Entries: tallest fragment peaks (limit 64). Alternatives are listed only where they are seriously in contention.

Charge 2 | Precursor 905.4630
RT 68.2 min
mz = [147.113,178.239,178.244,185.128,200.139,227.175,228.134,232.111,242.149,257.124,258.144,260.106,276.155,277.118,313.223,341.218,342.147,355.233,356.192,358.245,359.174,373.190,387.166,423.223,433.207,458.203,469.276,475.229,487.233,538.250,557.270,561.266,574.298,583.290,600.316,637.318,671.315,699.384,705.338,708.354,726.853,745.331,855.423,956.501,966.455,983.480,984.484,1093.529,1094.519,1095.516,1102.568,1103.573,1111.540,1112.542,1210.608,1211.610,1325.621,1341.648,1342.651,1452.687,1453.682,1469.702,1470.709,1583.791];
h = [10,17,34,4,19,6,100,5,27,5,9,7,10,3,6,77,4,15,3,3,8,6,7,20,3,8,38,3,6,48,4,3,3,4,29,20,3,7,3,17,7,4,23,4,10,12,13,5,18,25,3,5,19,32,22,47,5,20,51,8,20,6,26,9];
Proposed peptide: [Carbamyl]-ALLQMVQQFAVDFEK (90%)
Elemental formula: C82H128N20O24S
Theoretical neutral mass: 1808.9131 Da
Mass error: -0.9 ppm
Explained intensity: 67%
Bond coverage: 13 of 14
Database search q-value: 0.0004
Measured neutral mass: 1808.911 Da
Interpreted peaks: 147.113 is y_1 | 276.155 is y_2 | 423.223 is y_3 | 538.250 is y_4 | 637.318 is y_5 | 708.354 is y_6 | 855.423 is y_7 | 983.480 is y_8 | 1111.540 is y_9 | 1210.608 is y_10 | 1341.648 is y_11 | 1469.702 is y_12 | 228.134 is b_2 | 341.218 is b_3 | 469.276 is b_4 | 600.316 is b_5 | 699.384 is b_6 | 1102.568 is b_9 | 258.144 is y_2-H2O | 966.455 is y_8-NH3 | 1093.529 is y_9-H2O | 1094.519 is y_9-NH3 | 1452.687 is y_12-NH3 | 583.290 is b_5-NH3 | 200.139 is a_2 | 313.223 is a_3 | 227.175 is internal-LL | 232.111 is internal-QM-CO | 242.149 is internal-LQ | 257.124 is internal-QQ | 260.106 is internal-QM | 277.118 is internal-FE | 355.233 is internal-LLQ | 356.192 is internal-VQQ | 359.174 is internal-QMV | 373.190 is internal-LQM | 433.207 is internal-FAVD | 475.229 is internal-QQFA | 487.233 is internal-QMVQ | 984.484 is y_8 iso1

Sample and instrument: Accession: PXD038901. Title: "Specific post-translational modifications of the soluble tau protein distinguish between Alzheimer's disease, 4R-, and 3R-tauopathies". Taxonomy: Homo sapiens. Conditions of this sample: material: post mortem brain cortex. The digesting enzyme was trypsin. Which instrument and fragmentation? Orbitrap Fusion Lumos and HCD.